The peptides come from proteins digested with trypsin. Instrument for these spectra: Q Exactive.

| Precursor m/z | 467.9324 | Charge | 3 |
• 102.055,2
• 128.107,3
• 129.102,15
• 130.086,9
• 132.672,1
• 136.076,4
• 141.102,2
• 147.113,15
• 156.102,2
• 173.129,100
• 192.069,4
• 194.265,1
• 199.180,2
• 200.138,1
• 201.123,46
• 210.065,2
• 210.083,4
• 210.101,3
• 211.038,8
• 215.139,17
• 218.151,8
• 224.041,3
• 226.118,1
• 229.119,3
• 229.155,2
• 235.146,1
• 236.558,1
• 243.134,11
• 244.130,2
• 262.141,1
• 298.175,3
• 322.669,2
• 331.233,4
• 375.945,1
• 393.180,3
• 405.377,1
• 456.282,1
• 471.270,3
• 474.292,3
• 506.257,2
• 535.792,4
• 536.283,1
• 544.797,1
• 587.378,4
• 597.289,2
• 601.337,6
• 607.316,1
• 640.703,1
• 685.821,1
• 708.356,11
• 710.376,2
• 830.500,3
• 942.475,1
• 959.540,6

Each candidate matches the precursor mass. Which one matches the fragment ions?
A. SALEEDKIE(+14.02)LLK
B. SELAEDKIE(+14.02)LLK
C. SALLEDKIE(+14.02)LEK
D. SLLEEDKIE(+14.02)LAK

Choose D, SLLEEDKIE(+14.02)LAK. How many b and y ions does each candidate match? 1 for A, 1 for B, 1 for C and 11 for D.

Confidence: fairly confident, 90%
Marked peaks:
173.129	a2
201.123	b2
215.139	internal LE-CO
129.102	y1-H2O
147.113	y1
243.134	internal LE
130.086	y1-NH3
218.151	y2
959.540	y8
601.337	y10²⁺
535.792	y9-H2O²⁺
331.233	y3
587.378	y5
474.292	y4
830.500	y7
471.270	y8-H2O²⁺
244.130	internal DK
102.055	Imm-E
456.282	y4-H2O
544.797	y9²⁺
200.138	y2-H2O
536.283	b9²⁺